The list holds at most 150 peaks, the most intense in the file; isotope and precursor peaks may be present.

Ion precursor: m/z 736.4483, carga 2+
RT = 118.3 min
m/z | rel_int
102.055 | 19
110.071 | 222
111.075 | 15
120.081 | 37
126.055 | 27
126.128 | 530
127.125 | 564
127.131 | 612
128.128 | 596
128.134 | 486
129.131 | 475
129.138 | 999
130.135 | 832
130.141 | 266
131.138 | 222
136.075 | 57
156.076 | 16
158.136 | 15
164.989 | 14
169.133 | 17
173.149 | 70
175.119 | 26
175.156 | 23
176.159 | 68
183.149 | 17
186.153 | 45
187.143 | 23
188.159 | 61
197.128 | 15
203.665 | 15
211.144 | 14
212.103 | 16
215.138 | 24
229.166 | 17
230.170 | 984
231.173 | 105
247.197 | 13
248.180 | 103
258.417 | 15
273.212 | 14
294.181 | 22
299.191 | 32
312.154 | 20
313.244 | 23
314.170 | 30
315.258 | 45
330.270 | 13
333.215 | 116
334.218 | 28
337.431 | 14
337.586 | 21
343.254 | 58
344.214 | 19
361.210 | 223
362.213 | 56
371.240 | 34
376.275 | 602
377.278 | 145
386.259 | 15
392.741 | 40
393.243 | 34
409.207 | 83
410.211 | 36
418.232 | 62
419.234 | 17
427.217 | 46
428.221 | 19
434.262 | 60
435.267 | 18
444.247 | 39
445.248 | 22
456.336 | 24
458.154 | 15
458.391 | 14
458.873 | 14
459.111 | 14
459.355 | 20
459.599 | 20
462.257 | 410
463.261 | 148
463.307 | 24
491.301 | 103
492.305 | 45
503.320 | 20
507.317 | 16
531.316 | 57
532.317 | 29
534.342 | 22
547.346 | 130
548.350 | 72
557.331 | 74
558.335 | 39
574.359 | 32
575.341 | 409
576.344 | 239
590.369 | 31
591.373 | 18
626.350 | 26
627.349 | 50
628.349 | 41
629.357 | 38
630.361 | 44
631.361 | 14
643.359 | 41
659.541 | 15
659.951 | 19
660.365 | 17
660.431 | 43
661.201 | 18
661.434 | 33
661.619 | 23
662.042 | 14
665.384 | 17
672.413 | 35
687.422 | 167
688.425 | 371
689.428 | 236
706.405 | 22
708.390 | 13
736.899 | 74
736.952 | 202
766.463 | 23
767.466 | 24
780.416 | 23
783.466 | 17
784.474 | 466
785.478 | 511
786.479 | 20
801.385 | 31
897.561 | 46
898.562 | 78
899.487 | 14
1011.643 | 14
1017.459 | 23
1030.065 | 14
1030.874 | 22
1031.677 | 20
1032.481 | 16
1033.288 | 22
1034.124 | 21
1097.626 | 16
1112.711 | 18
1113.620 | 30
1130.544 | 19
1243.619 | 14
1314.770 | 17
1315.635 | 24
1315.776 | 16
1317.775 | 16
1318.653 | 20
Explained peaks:
y1: 376.275
y2: 491.301
y3: 590.369
y4: 687.422
y4²⁺: 344.214
y5: 784.474
y5²⁺: 392.741
y6: 897.561
b1: 361.210
b2: 462.257
b3: 575.341
b4: 688.425
b5: 785.478
y5-H2O: 766.463
b2-H2O: 444.247
b3-H2O: 557.331
b5-H2O: 767.466
a1: 333.215
a2: 434.262
a3: 547.346
a4: 660.431
PV-CO internal: 169.133
LP-CO internal: 183.149
TI-CO internal: 187.143
PV internal: 197.128
LP internal: 211.144
TI internal: 215.138
PPV internal: 294.181
PVD internal: 312.154
PPVD internal: 409.207
cleaved tag: 230.170
reporter: 126.128
reporter: 127.125
reporter: 127.131
reporter: 128.128
reporter: 128.134
reporter: 129.131
reporter: 129.138
reporter: 130.135
reporter: 130.141
reporter: 131.138
cleaved tag M+1: 231.173
a1 M+1: 334.218
b1 M+1: 362.213
y1 M+1: 377.278
y5²⁺ M+1: 393.243
PPVD internal M+1: 410.211
a2 M+1: 435.267
b2-H2O M+1: 445.248
b2 M+1: 463.261
y2 M+1: 492.305
a3 M+1: 548.350
b3-H2O M+1: 558.335
b3 M+1: 576.344
y3 M+1: 591.373
a4 M+1: 661.434
b4 M+1: 689.428
b5 M+1: 786.479
Candidate: (tmt)-MTILPPVDK(tmt), probability 0.99
Modified residues: a TMT 6/10/11-plex tag on the N-terminus and a TMT 6/10/11-plex tag on K9 | Molecular formula: C62[13C]8H120N12[15N]2O17S | Share of listed intensity explained: 81% | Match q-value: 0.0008 | Source protein: Alanine aminotransferase 2 (Gpt2, Q8BGT5) | Neutral mass: 1470.882 Da | Stretches of unproven order: none

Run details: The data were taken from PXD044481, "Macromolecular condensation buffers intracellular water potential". Taxonomy: Mus musculus. The digest was prepared with trypsin. Instrument used: Q Exactive. Fragmentation used: HCD.